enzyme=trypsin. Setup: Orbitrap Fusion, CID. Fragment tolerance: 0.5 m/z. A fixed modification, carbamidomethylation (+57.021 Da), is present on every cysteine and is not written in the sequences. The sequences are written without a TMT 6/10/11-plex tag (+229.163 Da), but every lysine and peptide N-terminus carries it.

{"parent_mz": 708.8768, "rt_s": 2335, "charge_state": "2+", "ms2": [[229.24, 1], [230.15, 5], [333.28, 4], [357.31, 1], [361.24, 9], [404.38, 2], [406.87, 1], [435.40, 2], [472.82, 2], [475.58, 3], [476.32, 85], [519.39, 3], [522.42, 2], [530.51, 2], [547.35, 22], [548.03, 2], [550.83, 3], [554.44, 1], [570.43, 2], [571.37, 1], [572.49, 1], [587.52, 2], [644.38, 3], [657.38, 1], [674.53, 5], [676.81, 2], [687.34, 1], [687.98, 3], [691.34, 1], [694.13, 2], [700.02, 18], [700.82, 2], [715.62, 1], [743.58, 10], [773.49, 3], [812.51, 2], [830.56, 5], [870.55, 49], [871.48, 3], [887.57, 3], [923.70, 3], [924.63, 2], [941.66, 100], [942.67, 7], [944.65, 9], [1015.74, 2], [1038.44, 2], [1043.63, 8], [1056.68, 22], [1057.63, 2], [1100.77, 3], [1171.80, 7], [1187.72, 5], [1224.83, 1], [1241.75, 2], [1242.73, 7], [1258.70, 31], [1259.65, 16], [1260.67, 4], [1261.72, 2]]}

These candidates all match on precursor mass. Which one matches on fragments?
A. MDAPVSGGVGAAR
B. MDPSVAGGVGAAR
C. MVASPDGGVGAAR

A - MDAPVSGGVGAAR. Count the b and y ions that match: 21 for A, 14 for B and 13 for C.

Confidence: 0.99
Annotation: 333.28 -> a1 | 361.24 -> b1 | 476.32 -> b2 | 519.39 -> a3 | 547.35 -> b3 | 644.38 -> b4 | 674.53 -> y8 | 700.02 -> precursor-18^2 | 743.58 -> b5 | 773.49 -> y9 | 812.51 -> b6-18 | 830.56 -> b6 | 870.55 -> y10 | 871.48 -> y10 iso1 | 887.57 -> b7 | 923.70 -> y11-18 | 941.66 -> y11 | 942.67 -> y11 iso1 | 944.65 -> b8 | 1043.63 -> b9 | 1056.68 -> y12 | 1057.63 -> y12 iso1 | 1100.77 -> b10 | 1171.80 -> b11 | 1242.73 -> b12